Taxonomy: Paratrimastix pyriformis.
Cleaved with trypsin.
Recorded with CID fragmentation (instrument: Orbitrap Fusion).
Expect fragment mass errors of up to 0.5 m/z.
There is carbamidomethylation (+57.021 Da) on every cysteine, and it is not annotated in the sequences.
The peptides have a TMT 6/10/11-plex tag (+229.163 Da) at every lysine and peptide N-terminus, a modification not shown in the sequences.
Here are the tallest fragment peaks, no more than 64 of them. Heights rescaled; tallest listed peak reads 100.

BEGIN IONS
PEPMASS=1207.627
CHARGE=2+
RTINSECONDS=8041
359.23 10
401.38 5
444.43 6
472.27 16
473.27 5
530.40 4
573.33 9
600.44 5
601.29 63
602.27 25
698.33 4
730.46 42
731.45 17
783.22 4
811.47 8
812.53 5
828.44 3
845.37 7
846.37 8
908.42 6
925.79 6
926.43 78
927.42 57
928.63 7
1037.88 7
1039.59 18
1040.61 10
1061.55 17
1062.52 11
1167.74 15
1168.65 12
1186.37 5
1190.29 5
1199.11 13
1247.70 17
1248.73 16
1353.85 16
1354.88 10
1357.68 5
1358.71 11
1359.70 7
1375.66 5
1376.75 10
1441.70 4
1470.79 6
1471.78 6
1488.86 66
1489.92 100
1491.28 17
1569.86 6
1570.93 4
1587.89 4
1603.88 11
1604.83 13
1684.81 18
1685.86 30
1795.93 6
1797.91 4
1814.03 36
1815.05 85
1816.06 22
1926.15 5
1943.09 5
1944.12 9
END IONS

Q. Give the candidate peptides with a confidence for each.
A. ELEPLDLQGESEDTVEIIR - 99%

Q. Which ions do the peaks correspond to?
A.
ion	m/z
y3	401.38
y4	530.40
y6	730.46
y7	845.37
y9	1061.55
y11	1247.70
y12	1375.66
y13	1488.86
y14	1603.88
y16	1814.03
y17	1943.09
b1	359.23
b2	472.27
b3	601.29
b4	698.33
b5	811.47
b6	926.43
b7	1039.59
b8	1167.74
b10	1353.85
b12	1569.86
b13	1684.81
y7-NH3	828.44
y12-H2O	1357.68
y12-NH3	1358.71
y13-H2O	1470.79
y13-NH3	1471.78
y16-H2O	1795.93
b6-H2O	908.42
a2	444.43
a3	573.33
b2 iso1	473.27
b3 iso1	602.27
y6 iso1	731.45
b5 iso1	812.53
b6 iso1	927.42
b7 iso1	1040.61
y9 iso1	1062.52
b8 iso1	1168.65
y11 iso1	1248.73
b10 iso1	1354.88
y12-NH3 iso1	1359.70
b12 iso1	1570.93
y14 iso1	1604.83